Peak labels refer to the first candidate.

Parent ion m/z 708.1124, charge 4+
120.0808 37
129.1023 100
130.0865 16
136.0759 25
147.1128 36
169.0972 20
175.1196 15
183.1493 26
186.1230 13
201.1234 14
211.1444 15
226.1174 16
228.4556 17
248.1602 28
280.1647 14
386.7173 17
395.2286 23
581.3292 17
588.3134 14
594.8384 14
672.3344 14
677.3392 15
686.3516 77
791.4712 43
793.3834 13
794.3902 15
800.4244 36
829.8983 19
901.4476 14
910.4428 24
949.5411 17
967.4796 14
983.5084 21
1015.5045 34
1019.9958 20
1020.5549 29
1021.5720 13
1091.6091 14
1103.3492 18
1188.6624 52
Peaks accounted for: imm F 120.08, y1-18 129.10, y1-17 130.09, y1 147.11, b2-17 169.10, internal PL-28 183.15, b2 186.12, internal LS 201.12, internal PL 211.14, y2 248.16, y3 395.23, y5 581.33, y12^2 594.84, y19^3 677.34, y7 791.47, b8 800.42, y17-18^2 901.45, y17^2 910.44, y9 949.54, y19-64^2 983.51, y19^2 1015.50, b20^2 1020.00, y10 1020.55, y11 1091.61, y12 1188.66
Peptide call: KGTGKEQAPLEM[+15.9949]SMHPAASAPLSVFTK (55%) or KGTGKEQAPLEMSM[+15.9949]HPAASAPLSVFTK (35%)
The site of the modification is ambiguous.
Protein match: Transcription initiation factor TFIID subunit 2 (TAF2, Q6P1X5); Species: Homo sapiens; Observed mass: 2828.420 Da

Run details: Origin (species): Homo sapiens. Conditions of this sample: strain: HEK-293T; material: nuclear extract; extract: mNeonGreen-Trap immunoprecipitation. Protease for the digest: trypsin. The instrument was Orbitrap Exploris 480, and the fragmentation method was HCD.